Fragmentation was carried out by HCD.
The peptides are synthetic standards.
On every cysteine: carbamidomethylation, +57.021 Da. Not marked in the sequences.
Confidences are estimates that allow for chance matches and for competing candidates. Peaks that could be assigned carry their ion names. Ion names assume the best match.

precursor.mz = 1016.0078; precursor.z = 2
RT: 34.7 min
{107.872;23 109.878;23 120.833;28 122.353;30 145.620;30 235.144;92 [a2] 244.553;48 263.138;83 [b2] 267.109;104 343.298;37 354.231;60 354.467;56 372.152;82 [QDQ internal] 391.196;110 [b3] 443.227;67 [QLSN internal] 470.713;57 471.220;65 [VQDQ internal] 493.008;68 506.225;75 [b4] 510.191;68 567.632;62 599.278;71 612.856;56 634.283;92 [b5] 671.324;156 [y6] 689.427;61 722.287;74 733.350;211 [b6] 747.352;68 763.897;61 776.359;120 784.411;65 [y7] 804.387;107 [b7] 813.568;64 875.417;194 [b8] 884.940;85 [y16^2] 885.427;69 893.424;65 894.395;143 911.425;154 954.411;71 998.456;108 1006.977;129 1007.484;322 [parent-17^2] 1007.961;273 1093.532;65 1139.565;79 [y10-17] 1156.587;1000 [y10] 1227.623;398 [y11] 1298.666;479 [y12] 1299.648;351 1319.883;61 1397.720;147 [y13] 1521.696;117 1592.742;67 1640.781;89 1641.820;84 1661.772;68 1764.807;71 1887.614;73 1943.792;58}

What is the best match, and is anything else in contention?
YVQDQVAAPFQLSNHTGR, secure, 99%

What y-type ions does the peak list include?
y6, y7, y10, y11, y12, y13 and y16.

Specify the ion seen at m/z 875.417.
For m/z 875.417, the assignment is b8: the first 8 residues (YVQDQVAA), charge 1+.

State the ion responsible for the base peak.
At m/z 1156.587: y10, corresponding to the last 10 residues (PFQLSNHTGR), charge 1+.

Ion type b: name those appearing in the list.
b2, b3, b4, b5, b6, b7 and b8.